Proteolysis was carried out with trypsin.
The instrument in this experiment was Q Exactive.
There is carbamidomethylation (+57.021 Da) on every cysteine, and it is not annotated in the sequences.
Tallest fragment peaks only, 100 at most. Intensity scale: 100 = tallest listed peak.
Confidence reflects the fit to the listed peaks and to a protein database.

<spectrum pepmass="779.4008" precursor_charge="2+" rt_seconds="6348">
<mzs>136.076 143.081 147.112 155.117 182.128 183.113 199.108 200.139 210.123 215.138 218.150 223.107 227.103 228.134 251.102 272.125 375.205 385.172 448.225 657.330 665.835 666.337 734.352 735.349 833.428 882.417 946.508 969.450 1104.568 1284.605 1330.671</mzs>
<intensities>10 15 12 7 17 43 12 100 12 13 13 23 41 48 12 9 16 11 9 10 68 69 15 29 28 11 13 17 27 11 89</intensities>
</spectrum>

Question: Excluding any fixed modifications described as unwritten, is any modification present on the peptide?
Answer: The answer is no.

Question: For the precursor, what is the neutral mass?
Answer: The value is 1556.787 Da, the product of (m/z − 1.00728) and 2.

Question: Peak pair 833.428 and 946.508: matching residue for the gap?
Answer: Gap 113.080: leucine or isoleucine (L/I), residue mass 113.084.

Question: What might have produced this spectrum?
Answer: QVPEGTIVCNIEAK
Chance of being right: 99%

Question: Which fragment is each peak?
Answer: 147.112: y1 | 218.150: y2 | 734.352: y6 | 833.428: y7 | 946.508: y8 | 1104.568: y10 | 1330.671: y12 | 665.835: y12 2+ | 228.134: b2 | 657.330: y12-NH3 2+ | 210.123: b2-H2O | 200.139: a2 | 199.108: internal PE-CO | 215.138: internal TI | 227.103: internal PE | 385.172: internal PEGT | 666.337: y12 2+ isotope

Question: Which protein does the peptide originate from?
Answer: RL8, ribosomal protein 8 (RL8, B8CCN2, Thalassiosira pseudonana), residues 106 to 119.